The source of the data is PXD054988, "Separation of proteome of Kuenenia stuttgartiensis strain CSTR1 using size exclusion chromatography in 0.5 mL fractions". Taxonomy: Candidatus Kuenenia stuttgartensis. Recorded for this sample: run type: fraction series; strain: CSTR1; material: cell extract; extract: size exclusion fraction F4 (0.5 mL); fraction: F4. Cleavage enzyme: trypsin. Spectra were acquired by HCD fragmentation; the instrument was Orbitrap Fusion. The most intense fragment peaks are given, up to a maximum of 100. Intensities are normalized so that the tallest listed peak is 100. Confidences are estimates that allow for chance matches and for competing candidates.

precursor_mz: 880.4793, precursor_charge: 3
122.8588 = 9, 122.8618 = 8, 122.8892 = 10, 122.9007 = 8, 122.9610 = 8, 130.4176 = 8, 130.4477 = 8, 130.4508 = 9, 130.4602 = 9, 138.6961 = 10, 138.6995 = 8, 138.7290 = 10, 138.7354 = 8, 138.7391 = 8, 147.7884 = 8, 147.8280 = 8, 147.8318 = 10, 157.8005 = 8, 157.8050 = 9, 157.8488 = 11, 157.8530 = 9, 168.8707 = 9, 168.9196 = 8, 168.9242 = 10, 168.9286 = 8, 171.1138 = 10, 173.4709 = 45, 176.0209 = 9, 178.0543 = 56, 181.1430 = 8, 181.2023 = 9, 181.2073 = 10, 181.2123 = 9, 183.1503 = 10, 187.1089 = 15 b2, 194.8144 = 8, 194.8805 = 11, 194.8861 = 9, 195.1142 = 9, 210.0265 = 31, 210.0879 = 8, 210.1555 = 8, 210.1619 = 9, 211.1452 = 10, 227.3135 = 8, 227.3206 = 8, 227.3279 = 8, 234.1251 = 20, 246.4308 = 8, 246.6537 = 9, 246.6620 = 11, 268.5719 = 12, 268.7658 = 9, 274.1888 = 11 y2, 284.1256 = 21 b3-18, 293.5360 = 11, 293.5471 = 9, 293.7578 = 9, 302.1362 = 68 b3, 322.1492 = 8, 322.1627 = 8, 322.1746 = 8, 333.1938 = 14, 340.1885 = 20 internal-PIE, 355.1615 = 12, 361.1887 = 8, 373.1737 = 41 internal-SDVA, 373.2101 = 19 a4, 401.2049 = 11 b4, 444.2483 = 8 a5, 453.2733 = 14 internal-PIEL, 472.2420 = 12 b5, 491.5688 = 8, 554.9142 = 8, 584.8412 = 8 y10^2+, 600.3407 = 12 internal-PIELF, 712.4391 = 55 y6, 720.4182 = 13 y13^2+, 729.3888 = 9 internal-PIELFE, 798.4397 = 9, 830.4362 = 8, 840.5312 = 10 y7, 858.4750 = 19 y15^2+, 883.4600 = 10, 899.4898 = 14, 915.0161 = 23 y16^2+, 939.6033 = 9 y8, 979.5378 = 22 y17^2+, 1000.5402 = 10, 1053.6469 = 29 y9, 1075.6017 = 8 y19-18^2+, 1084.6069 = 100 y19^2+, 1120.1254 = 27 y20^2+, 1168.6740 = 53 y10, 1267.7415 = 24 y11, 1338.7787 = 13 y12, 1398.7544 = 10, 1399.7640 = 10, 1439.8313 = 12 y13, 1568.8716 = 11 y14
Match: VSDVAPIELFETAVN(deam)NVKPLVEVR
Reliability: secure
Modified residues: deamidation on N15
Calculated monoisotopic mass: 2638.4218 Da
Taxon: Kuenenia stuttgartiensis